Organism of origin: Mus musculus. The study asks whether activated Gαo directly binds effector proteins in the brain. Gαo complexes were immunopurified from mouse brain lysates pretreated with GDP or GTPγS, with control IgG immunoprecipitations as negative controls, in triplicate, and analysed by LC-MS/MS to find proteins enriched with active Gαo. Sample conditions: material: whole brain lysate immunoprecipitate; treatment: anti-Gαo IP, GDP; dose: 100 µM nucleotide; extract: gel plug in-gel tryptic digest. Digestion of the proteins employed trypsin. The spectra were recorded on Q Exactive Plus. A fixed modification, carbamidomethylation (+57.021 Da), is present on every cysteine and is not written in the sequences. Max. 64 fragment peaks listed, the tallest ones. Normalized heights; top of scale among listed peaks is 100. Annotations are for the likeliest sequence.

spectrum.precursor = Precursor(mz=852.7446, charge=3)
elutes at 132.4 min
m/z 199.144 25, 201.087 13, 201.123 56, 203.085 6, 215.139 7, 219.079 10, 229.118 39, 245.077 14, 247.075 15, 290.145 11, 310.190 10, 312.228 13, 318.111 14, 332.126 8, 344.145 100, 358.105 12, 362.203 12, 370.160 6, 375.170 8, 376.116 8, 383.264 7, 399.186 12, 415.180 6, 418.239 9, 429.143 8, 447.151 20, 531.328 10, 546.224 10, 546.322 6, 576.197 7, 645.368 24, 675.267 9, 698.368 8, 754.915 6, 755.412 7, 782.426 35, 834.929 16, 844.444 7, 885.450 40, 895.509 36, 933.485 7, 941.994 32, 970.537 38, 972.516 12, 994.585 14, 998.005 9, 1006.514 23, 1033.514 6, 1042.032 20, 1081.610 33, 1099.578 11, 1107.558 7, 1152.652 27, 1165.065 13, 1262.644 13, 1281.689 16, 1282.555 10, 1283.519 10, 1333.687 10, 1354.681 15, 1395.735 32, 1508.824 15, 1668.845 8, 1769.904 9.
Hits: no reliable match